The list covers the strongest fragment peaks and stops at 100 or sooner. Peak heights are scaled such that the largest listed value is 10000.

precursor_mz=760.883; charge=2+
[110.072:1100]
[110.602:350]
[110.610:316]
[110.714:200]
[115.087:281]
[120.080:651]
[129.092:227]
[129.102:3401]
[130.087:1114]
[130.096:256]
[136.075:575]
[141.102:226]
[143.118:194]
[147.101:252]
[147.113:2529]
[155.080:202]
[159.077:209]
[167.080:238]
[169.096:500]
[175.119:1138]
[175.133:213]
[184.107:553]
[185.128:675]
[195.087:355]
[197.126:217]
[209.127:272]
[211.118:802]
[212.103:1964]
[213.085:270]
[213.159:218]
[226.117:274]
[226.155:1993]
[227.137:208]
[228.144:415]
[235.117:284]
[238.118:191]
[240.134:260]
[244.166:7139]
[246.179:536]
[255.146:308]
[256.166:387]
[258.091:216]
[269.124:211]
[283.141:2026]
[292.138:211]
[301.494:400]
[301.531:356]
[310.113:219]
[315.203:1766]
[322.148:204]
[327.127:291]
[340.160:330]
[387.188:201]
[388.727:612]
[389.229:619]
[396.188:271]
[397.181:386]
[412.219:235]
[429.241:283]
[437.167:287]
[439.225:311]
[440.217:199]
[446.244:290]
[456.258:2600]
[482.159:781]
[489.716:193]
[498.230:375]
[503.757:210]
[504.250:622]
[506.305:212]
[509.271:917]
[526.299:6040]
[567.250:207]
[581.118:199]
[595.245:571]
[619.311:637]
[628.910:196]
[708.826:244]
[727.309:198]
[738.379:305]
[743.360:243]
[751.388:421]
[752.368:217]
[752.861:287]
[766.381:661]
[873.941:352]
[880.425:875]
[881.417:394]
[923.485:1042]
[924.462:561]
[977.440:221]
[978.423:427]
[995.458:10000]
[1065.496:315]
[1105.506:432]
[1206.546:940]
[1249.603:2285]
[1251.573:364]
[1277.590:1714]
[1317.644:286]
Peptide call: ARIDYFNDPNAPK
Posterior probability: 99%
Cleavages seen: 10 of 12
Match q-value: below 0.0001
Neutral mass: 1519.751 Da
Order not shown by the fragments: A1-R2, I3-D4
Matched peaks:
* 995.458 = b8
* 244.166 = y2
* 526.299 = y5
* 129.102 = y1-H2O
* 456.258 = b4
* 147.113 = y1
* 283.141 = internal PNA
* 226.155 = y2-H2O
* 212.103 = internal PN
* 315.203 = y3
* 1277.590 = b11
* 130.087 = y1-NH3
* 1206.546 = b10
* 509.271 = y5-NH3
* 880.425 = b7
* 211.118 = b2-NH3
* 766.381 = b6
* 120.080 = imm. F
* 619.311 = b5
* 136.075 = imm. Y
* 184.107 = internal PN-CO
* 169.096 = internal AP
* 978.423 = b8-NH3
* 228.144 = b2
* 498.230 = b8++
* 1065.496 = y9
* 439.225 = b4-NH3
* 327.127 = internal NDP
* 429.241 = y4
* 213.085 = internal DP
* 412.219 = y4-NH3
* 141.102 = internal AP-CO
* 977.440 = b8-H2O
* 752.368 = parent-NH3++
* 227.137 = y2-NH3
* 489.716 = b8-NH3++

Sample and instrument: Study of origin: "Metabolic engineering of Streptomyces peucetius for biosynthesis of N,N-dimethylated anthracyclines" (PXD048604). The material is from Streptomyces peucetius subsp. caesius. Cleaved with trypsin. Mass spectrometer: Q Exactive HF. Fragmentation method: HCD.